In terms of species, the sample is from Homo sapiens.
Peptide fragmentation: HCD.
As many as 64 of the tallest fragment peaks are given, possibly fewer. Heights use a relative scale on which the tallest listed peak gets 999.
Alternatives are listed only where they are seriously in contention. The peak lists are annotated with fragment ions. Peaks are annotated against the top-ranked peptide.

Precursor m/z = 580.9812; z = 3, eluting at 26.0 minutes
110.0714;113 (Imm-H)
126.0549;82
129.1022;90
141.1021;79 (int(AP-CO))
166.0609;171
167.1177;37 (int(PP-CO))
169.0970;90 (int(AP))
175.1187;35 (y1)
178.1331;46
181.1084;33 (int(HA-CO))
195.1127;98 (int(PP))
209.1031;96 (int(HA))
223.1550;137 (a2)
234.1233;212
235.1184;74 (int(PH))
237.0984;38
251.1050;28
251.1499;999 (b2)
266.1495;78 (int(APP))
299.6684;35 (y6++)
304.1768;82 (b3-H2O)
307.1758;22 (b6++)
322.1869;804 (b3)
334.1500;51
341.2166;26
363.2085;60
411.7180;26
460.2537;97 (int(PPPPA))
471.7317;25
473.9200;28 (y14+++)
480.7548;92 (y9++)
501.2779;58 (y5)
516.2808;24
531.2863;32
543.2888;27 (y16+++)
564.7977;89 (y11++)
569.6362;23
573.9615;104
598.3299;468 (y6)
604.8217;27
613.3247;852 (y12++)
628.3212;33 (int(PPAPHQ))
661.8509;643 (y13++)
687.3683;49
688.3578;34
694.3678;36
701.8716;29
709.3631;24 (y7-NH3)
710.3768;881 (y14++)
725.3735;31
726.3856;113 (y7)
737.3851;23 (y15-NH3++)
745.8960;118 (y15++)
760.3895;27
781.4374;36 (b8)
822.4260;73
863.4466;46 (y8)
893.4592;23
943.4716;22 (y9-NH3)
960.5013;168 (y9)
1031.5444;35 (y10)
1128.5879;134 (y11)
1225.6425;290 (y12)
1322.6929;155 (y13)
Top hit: LHAPPPPAPHQPPAASR
Assignment confidence: almost certain, 99%
Chemical formula: C79H121N25O20; Theoretical neutral mass: 1739.9220 Da; Precursor mass error: -0.1 ppm; Intensity explained: 84%; From protein: Tumor necrosis factor ligand superfamily member 11 (TNFSF11, O14788); Residues: 30-46; Organism: Homo sapiens; Precursor neutral mass: 1739.922 Da